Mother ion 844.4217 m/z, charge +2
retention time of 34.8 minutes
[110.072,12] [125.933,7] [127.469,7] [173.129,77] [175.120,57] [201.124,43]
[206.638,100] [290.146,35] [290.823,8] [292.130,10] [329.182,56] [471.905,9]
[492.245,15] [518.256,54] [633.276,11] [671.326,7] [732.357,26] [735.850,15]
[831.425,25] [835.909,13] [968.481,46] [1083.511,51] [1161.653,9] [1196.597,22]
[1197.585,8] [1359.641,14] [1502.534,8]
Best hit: SLQYLDHVVDVEDR
Conf.: high
Not ruled out: none found
Molecular formula: C73H114N20O26 | Precursor error: +4.5 ppm | Intensity explained: 79% | Backbone bonds with an ion: 11 of 13 | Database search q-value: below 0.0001 | Neutral mass: 1686.829 Da
Marked peaks: 110.072 (immonium H) | 173.129 (a2) | 175.120 (y1) | 201.124 (b2) | 290.146 (y2) | 292.130 (QY internal) | 329.182 (b3) | 492.245 (b4) | 518.256 (y4) | 633.276 (y5) | 671.326 (y11-H2O^2+) | 732.357 (y6) | 735.850 (y12-NH3^2+) | 831.425 (y7) | 835.909 (precursor-NH3^2+) | 968.481 (y8) | 1083.511 (y9) | 1196.597 (y10) | 1359.641 (y11)

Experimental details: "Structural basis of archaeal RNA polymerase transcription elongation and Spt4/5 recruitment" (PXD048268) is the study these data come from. Biological source: Pyrococcus furiosus. His-tag pulldown on MagneHis beads from lysed cells, acetone precipitation, SDS-PAGE with 23 gel slices, in-gel trypsin digestion, C18 nanoLC, Q Exactive HF DDA Top30; Mascot-merged results per lane. enzyme=trypsin. Spectra from Q Exactive HF.